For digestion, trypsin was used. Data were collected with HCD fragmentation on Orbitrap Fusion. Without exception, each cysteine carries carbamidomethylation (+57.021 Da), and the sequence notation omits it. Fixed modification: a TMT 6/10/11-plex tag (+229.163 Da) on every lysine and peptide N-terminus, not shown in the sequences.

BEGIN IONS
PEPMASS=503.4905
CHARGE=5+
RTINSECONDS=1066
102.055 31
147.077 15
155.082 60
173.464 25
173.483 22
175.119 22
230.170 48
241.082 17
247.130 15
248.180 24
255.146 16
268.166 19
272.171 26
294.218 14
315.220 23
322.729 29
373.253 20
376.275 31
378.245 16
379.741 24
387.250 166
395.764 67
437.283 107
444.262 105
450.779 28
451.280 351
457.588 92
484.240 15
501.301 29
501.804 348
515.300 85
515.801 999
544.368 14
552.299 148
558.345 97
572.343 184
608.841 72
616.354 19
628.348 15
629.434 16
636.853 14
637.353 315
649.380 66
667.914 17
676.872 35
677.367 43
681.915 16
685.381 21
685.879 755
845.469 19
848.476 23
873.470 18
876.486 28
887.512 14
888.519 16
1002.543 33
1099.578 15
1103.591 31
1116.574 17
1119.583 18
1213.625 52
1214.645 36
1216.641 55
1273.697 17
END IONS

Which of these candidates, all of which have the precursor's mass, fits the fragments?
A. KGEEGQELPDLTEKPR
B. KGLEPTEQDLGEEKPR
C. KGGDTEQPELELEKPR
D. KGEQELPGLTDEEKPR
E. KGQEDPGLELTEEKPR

Choice D (KGEQELPGLTDEEKPR).

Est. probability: 99%
What each peak is: 175.12 y1 | 272.17 y2 | 629.43 y3 | 315.22 y3^2 | 379.74 y4^2 | 887.51 y5 | 444.26 y5^2 | 1002.54 y6 | 1103.59 y7 | 552.30 y7^2 | 608.84 y8^2 | 1273.70 y9 | 637.35 y9^2 | 685.88 y10^2 | 457.59 y10^3 | 294.22 b1^2 | 322.73 b2^2 | 387.25 b3^2 | 451.28 b4^2 | 515.80 b5^2 | 572.34 b6^2 | 649.38 b8^2 | 255.15 y2-NH3 | 628.35 y9-H2O^2 | 676.87 y10-H2O^2 | 677.37 y10-NH3^2 | 378.25 b3-H2O^2 | 155.08 int PG | 268.17 int LPG | 484.24 int PGLTD | 616.35 int EEK | 102.06 imm(E) | 230.17 whole tag | 888.52 y5 isotope